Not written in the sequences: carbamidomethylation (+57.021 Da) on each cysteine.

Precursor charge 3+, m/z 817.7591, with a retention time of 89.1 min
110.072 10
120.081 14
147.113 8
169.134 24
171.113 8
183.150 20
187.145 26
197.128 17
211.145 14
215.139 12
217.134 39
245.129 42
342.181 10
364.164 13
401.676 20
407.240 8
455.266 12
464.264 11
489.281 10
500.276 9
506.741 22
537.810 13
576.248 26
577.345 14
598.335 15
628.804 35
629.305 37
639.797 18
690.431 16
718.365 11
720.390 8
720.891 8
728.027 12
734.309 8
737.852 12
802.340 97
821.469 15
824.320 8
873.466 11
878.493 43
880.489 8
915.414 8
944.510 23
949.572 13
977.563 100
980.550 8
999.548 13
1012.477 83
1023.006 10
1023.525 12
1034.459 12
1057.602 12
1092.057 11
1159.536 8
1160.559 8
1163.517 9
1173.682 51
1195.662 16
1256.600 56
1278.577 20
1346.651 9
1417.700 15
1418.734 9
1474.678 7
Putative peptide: unassigned
Neutral mass: 2450.255 Da

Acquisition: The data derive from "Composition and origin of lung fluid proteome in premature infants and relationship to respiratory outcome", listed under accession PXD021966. The sample was prepared from Homo sapiens. The sample: material: tracheal aspirate; clinical group: intubated premature infant with lung injury. Proteolysis: trypsin. Instrument: Q Exactive; fragmentation: HCD.